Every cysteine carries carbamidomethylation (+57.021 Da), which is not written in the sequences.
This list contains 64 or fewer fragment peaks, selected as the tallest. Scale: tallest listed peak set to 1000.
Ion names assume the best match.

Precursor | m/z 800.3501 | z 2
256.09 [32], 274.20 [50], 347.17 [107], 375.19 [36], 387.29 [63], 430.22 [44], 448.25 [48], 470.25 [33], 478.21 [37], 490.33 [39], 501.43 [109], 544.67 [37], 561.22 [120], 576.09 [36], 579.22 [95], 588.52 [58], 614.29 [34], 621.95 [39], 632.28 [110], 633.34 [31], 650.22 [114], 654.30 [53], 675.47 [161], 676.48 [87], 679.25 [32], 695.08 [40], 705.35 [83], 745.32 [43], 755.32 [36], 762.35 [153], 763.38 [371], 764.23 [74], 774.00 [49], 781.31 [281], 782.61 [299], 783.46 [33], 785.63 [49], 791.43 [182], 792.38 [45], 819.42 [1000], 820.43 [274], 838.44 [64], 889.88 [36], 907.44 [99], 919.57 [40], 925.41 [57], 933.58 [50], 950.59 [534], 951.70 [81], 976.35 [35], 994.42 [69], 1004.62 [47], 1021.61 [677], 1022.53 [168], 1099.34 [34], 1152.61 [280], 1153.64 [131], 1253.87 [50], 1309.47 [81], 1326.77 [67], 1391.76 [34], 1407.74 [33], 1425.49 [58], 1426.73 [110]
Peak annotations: 274.20 = y2; 347.17 = b3; 387.29 = y3; 430.22 = b4-H2O; 448.25 = b4; 501.43 = y4; 561.22 = b5-H2O; 579.22 = b5; 588.52 = y5; 632.28 = b6-H2O; 633.34 = b6-H2O 13C; 650.22 = b6; 675.47 = y6; 676.48 = y6 13C; 762.35 = y7; 763.38 = b7-H2O; 764.23 = b7-H2O 13C; 781.31 = b7; 791.43 = p-H2O(2+); 819.42 = y8; 820.43 = y8 13C; 838.44 = b8; 907.44 = b9-H2O; 925.41 = b9; 933.58 = y9-NH3; 950.59 = y9; 951.70 = y9 13C; 994.42 = b10-H2O; 1004.62 = y10-NH3; 1021.61 = y10; 1022.53 = y10 13C; 1099.34 = b11; 1152.61 = y11; 1153.64 = y11 13C; 1309.47 = b13-NH3; 1407.74 = b14-H2O; 1425.49 = b14
Best candidate: CDATMAMGSSSNLVR - very high, 99%
Modifications: only the fixed ones | Theoretical neutral mass: 1598.6851 Da | Matched intensity: 80% | Backbone bonds with an ion: 12 of 14 | Organism: Acanthamoeba castellanii | Order not shown by the fragments: C1-A3

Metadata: The biological source of the sample is Acanthamoeba castellanii. The study characterises extracellular vesicles released by the free-living amoeba Acanthamoeba castellanii and tests their effects on host cells. Vesicles purified from culture supernatant were profiled by label-free LC-MS/MS proteomics in a single run. Conditions of this sample: strain: ATCC 30010; material: extracellular vesicles from culture supernatant; medium: PYG medium (proteose peptone yeast extract glucose); extract: exosome-like vesicle protein, trypsin digest, desalted. Enzyme used for proteolysis: trypsin. Spectra from LTQ Orbitrap, fragmentation method CID. The fragment scans are low resolution (about ±0.5 m/z).